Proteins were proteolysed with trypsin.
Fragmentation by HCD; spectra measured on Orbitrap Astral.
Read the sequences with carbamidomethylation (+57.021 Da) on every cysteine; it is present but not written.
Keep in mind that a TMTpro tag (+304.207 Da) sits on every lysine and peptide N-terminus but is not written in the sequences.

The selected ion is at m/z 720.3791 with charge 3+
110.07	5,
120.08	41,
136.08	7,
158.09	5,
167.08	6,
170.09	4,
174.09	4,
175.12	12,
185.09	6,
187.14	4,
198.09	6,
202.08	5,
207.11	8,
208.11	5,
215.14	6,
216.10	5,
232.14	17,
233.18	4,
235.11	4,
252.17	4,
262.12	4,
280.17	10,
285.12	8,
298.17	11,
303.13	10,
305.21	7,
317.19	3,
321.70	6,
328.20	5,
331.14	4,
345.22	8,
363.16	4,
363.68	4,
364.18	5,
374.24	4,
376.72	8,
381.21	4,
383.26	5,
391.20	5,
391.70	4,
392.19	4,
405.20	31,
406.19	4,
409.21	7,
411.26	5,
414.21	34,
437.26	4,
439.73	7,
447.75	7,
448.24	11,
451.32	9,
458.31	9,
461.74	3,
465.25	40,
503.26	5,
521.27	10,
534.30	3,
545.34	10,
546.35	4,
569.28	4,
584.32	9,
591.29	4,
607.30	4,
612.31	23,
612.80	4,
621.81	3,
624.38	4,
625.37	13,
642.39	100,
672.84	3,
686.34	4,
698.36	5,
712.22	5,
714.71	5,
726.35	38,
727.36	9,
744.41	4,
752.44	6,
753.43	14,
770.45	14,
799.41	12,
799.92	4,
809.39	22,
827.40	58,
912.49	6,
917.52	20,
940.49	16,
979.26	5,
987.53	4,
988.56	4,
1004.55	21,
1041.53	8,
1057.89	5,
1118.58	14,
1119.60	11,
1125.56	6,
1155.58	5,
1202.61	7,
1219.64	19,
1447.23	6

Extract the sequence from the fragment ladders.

The uncharged mass of the precursor at m/z 720.3791 (3+) is 2158.115 Da.

y series, read from the C-terminus, starting from water plus a proton (19.018):
y1 175.12: +156.10 = R
y2 232.14: +57.02 = G
y3 345.22: +113.08 = L/I
y4 458.31: +113.09 = L/I
y5 545.34: +87.03 = S
y6 642.39: +97.05 = P
y7 770.45: +128.06 = Q
y8 917.52: +147.07 = F
y9 1004.55: +87.03 = S
y10 1118.58: +114.03 = N
y11 1219.64: +101.06 = T
Final y -> MH+: 939.48 = an open gap

The b series is read from the N-terminus and starts from a proton (1.007):
b1 465.25: +464.24 = C(+57.02) with the terminal +304.21
b2 612.31: +147.06 = F
b3 726.35: +114.04 = N
b4 827.40: +101.05 = T
b5 940.49: +113.09 = L/I
b6 1041.53: +101.04 = T
b7 1155.58: +114.05 = N

Result: CFNTLTNSFQPSLLGR, 2158.117 Da (calculated). The mass differences alone cannot distinguish L from I.

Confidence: almost certain, 99%
Fragment annotation: 175.12 is y_1, 232.14 is y_2, 345.22 is y_3, 458.31 is y_4, 545.34 is y_5, 642.39 is y_6, 321.70 is y_6++, 770.45 is y_7, 917.52 is y_8, 1004.55 is y_9, 1118.58 is y_10, 1219.64 is y_11, 465.25 is b_1, 612.31 is b_2, 726.35 is b_3, 827.40 is b_4, 940.49 is b_5, 1041.53 is b_6, 1155.58 is b_7, 158.09 is y_1-NH3, 328.20 is y_3-NH3, 624.38 is y_6-H2O, 625.37 is y_6-NH3, 752.44 is y_7-H2O, 753.43 is y_7-NH3, 376.72 is y_7-H2O++, 1202.61 is y_11-NH3, 809.39 is b_4-H2O, 584.32 is a_2, 698.36 is a_3, 799.41 is a_4, 912.49 is a_5, 167.08 is internal PS-H2O, 174.09 is internal NS-CO, 185.09 is internal PS, 187.14 is internal TL-CO, 198.09 is internal NT-H2O, 202.08 is internal NS, 207.11 is internal SF-CO, 215.14 is internal TL, 216.10 is internal NT, 235.11 is internal SF, 262.12 is internal FN, 280.17 is internal PSL-H2O, 285.12 is internal TNS-H2O, 298.17 is internal PSL, 303.13 is internal TNS, 363.16 is internal FNT, 411.26 is internal PSLL, 120.08 is imm. F, 305.21 is intact tag